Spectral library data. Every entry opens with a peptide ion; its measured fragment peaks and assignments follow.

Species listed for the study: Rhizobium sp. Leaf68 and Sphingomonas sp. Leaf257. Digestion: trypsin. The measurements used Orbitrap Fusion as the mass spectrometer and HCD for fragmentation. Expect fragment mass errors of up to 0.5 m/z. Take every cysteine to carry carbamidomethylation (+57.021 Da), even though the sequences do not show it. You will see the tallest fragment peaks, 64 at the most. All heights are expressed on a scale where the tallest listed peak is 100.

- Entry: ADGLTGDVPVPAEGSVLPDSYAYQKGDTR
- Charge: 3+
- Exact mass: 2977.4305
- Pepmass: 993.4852
169.09 / 14 [b2-H2O]
186.11 / 10
187.14 / 12 [b2]
197.10 / 9
244.05 / 30 [b3]
274.12 / 12
276.22 / 38 [y2]
298.11 / 13
311.19 / 18
327.12 / 9
329.17 / 30 [a4]
333.16 / 9
345.05 / 12
355.12 / 9
357.19 / 14 [b4]
369.18 / 9
373.11 / 8
387.09 / 9
413.28 / 8
414.30 / 9
426.27 / 11
440.18 / 16
456.16 / 9
458.20 / 15 [b5]
511.27 / 9
523.27 / 9
541.26 / 12
576.37 / 12 [y5]
594.39 / 11
612.30 / 22 [b7-H2O]
630.22 / 19 [b7]
654.27 / 10
685.42 / 8
700.69 / 11
701.45 / 25
711.39 / 24 [b8-H2O]
712.36 / 8 [b8-H2O M+1]
729.36 / 27 [b8]
730.25 / 10 [b8 M+1]
733.94 / 10
757.60 / 14 [y13^2]
780.25 / 11
784.41 / 14
826.47 / 9 [b9]
863.58 / 9
864.76 / 10
867.31 / 10 [y7]
868.36 / 8
879.28 / 11 [y16^2]
880.44 / 8
889.55 / 8
898.87 / 10
925.53 / 11 [b10]
943.61 / 10 [y17^2]
959.06 / 23
962.94 / 11
972.58 / 9
985.28 / 10
1018.66 / 9
1027.79 / 100 [y19^2]
1028.61 / 37
1038.99 / 9
1125.93 / 39 [y21^2]
1126.79 / 12
Chance of being right: 99%

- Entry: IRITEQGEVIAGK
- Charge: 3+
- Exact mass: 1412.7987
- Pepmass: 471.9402
129.09 / 34 [y1-H2O]
130.11 / 23
147.12 / 19 [y1]
175.12 / 8
185.13 / 18
186.19 / 15
187.10 / 21 [y2-NH3]
204.16 / 50 [y2]
213.13 / 10
228.97 / 11
233.71 / 11
240.01 / 9
242.54 / 11
253.11 / 29
270.16 / 26 [b2]
275.16 / 100 [y3]
284.26 / 11
286.09 / 16
293.15 / 8
298.09 / 16
326.24 / 8
353.31 / 10
355.18 / 9
357.30 / 9
360.27 / 11
371.22 / 8
373.69 / 11
381.26 / 10
383.30 / 18 [b3]
388.25 / 61 [y4]
390.93 / 10 [b7-H2O^2]
392.22 / 23
397.23 / 12
399.39 / 12
414.08 / 9
438.30 / 9
440.29 / 16
447.24 / 9
449.36 / 8
455.25 / 9
456.22 / 11
466.26 / 20
475.13 / 12
476.18 / 8
484.34 / 41 [b4]
485.24 / 8 [b4 M+1]
487.36 / 52 [y5]
488.24 / 11 [y5 M+1]
496.95 / 9
569.38 / 8
585.41 / 20 [a5]
613.40 / 78 [b5]
614.44 / 14 [b5 M+1]
616.38 / 14 [y6]
630.36 / 29
631.34 / 10
673.43 / 54 [y7]
674.43 / 10 [y7 M+1]
741.48 / 19 [b6]
781.46 / 9
798.55 / 17 [b7]
899.37 / 8
910.50 / 9
927.51 / 17 [b8]
Chance of being right: 99%